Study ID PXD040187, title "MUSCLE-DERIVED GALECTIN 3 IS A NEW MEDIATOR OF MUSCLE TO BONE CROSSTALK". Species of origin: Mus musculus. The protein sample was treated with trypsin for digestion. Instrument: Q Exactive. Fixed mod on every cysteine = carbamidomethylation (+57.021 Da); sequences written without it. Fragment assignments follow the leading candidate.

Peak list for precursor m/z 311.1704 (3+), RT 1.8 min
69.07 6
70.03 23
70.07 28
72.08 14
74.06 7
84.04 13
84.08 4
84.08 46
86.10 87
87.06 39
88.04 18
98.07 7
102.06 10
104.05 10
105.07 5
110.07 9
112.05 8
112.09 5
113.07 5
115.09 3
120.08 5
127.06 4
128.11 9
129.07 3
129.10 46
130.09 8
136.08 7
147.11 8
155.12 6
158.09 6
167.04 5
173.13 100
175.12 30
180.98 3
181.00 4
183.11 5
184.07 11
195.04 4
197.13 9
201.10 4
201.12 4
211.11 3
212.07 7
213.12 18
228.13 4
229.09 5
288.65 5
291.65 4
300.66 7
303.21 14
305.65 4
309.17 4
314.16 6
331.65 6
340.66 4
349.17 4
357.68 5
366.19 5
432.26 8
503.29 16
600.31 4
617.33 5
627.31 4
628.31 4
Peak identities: {"imm(E-H2O)": 84.04, "imm(K-NH3)": 84.08, "imm(L/I)": 86.10, "imm(N)": 87.06, "imm(E)": 102.06, "imm(R-NH3)": 112.09, "y1-NH3": 158.09, "a2": 173.13, "y1": 175.12, "b2-H2O": 183.11, "b2": 201.12, "y5-NH3²⁺": 300.66, "y2": 303.21, "y5²⁺": 309.17, "y6-NH3²⁺": 357.68, "y6²⁺": 366.19, "y3": 432.26, "y4": 503.29, "y5-NH3": 600.31}
Likeliest peptide: SINNAEKR [secure, 99%]
Molecular formula: C37H66N14O14; Monoisotopic mass: 930.4883 Da; Matched intensity: 53%; Backbone bonds with an ion: 6 of 7; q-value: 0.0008; Protein's organism: Mus musculus; Precursor neutral mass: 930.489 Da; Order not shown by the fragments: S1-I2